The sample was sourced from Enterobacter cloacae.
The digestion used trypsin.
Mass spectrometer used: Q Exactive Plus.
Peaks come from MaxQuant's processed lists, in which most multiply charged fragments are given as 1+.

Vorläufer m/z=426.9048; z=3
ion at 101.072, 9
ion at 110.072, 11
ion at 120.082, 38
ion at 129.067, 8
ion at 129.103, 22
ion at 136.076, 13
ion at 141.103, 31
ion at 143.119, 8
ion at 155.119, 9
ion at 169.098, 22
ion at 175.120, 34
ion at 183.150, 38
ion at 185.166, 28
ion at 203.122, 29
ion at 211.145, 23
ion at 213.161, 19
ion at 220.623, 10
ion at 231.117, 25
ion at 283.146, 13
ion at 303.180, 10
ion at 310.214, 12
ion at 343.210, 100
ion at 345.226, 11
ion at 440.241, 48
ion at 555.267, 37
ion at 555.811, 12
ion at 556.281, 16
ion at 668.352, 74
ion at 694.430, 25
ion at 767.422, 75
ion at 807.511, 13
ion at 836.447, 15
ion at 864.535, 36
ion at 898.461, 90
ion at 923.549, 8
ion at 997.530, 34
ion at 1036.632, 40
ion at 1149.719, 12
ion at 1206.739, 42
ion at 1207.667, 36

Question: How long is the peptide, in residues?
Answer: The peptide has 11 residues.

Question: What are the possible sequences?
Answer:
  APLVMVIDHQR - near certain

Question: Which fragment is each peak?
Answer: 175.120 [y1]; 303.180 [y2]; 440.241 [y3]; 220.623 [y3++]; 555.267 [y4]; 668.352 [y5]; 767.422 [y6]; 898.461 [y7]; 997.530 [y8]; 555.811 [y9++]; 1207.667 [y10]; 169.098 [b2]; 141.103 [a2]; 183.150 [internal PL-CO]; 185.166 [internal LV-CO]; 203.122 [internal VM-CO]; 211.145 [internal PL]; 213.161 [internal LV]; 231.117 [internal VM]; 310.214 [internal PLV]; 101.072 [imm. Q]; 110.072 [imm. H]

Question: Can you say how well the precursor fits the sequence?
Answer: Theoretical m/z = 426.9044, thus error = +0.9 ppm.

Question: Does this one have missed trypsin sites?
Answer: There are none.